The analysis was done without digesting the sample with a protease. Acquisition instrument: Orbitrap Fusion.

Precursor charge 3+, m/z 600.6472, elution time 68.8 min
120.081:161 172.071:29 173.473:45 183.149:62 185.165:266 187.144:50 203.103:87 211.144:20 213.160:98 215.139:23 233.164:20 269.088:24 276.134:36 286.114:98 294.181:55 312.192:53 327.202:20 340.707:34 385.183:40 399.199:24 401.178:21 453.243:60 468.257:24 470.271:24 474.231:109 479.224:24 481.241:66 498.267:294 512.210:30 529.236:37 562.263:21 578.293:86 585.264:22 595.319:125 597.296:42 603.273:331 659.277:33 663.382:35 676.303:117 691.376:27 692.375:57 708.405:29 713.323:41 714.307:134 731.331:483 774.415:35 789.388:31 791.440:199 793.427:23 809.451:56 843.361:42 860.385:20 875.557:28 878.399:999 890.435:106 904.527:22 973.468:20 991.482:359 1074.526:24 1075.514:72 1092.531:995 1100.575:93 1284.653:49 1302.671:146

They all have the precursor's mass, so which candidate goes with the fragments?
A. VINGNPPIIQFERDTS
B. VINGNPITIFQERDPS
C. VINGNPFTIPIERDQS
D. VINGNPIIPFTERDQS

VINGNPITIFQERDPS (B). b and y ions that find a matching peak: 6 for A, 14 for B, 5 for C and 7 for D.

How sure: 99%
Fragment assignments: 203.103 y2 +PS, 474.231 y4 +RD, 603.273 y5 +E, 731.331 y6 +Q, 878.399 y7 +F, 991.482 y8 +I, 1092.531 y9 +T, 1302.671 y11 +PI, 213.160 b2 +VI, 327.202 b3 +N, 498.267 b5 +GN, 595.319 b6 +P, 708.405 b7 +I, 809.451 b8 +T, 585.264 y5-H2O, 713.323 y6-H2O, 714.307 y6-NH3, 860.385 y7-H2O, 973.468 y8-H2O, 1074.526 y9-H2O, 1075.514 y9-NH3, 1284.653 y11-H2O, 481.241 b5-NH3, 578.293 b6-NH3, 691.376 b7-NH3, 791.440 b8-H2O, 904.527 b9-H2O, 185.165 a2, 470.271 a5, 172.071 int(NG), 183.149 int(PI-CO), 187.144 int(IT-CO), 211.144 int(PI), 215.139 int(IT), 276.134 int(FQ), 286.114 int(NGN), 294.181 int(PIT-H2O), 312.192 int(PIT), 399.199 int(INGN), 401.178 int(ERD), 529.236 int(QERD), 120.081 imm. F